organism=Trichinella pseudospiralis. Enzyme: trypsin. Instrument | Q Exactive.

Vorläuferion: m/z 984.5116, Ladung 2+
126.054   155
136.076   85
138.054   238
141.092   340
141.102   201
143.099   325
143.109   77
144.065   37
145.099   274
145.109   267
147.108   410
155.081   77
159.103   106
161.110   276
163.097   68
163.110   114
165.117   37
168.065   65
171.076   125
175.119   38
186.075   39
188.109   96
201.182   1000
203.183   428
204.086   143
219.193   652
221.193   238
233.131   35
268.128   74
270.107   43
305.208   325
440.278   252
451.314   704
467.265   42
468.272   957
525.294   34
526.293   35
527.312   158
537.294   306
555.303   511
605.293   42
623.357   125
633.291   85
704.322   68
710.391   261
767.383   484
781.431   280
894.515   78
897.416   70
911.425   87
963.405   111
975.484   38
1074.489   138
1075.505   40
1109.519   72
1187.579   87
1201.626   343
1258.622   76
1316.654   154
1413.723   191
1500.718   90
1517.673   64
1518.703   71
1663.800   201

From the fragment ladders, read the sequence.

Neutral precursor mass: 1967.009 Da, from m/z 984.5116 at charge 2+.

For the y series, read from the C-terminus and start from water plus a proton (19.018):
y1 451.314: +432.296 = K(+304.21)
y3 623.357: +172.043 = a gap that could be D + G
y4 710.391: +87.034 = S
y5 781.431: +71.040 = A
y6 894.515: +113.084 = L/I
y(n) 1201.626: +307.111 = an unresolved gap
y(n) 1316.654: +115.028 = tentatively D
y(n) 1413.723: +97.069 = P
From the last y ion to the intact peptide (MH+): 554.29 = a gap that could be S + Y, after taking off the terminal +304.21

b ions: N-terminus first, starting mass one proton (1.007):
b1 468.272: +467.265 = Y with the terminal +304.21
b2 555.303: +87.031 = S
b4 767.383: +212.080 = a gap that could be D + P
b6 911.425: +144.042 = a gap that could be G + S
b7 1074.489: +163.064 = Y
b8 1187.579: +113.090 = L/I
b9 1258.622: +71.043 = A

From these steps alone: (itraq8)-YSP[115.028 Da][144.042 Da]YLAS[172.043 Da]K(itraq8). L stands for leucine or isoleucine, which have the same mass.

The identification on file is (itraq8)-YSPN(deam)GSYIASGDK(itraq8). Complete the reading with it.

- N(deam): calculated 115.027, observed 115.028
- GS: calculated 144.053, observed 144.042
- GD: calculated 172.048, observed 172.043
Its calculated mass is 1967.010 Da, and the precursor gives 1967.009.

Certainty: confident
Interpreted peaks: imm Y at 136.076 | PN(deam)G internal at 270.107 | cleaved tag at 305.208 | a1+ at 440.278 | y1+ at 451.314 | b1+ at 468.272 | a2+ at 527.312 | b2-H2O+ at 537.294 | b2+ at 555.303 | y3+ at 623.357 | y4+ at 710.391 | b4+ at 767.383 | y5+ at 781.431 | y6+ at 894.515 | b6+ at 911.425 | b7+ at 1074.489 | b8+ at 1187.579 | y9+ at 1201.626 | b9+ at 1258.622 | y10+ at 1316.654 | y11+ at 1413.723 | y12+ at 1500.718 | b12+ at 1517.673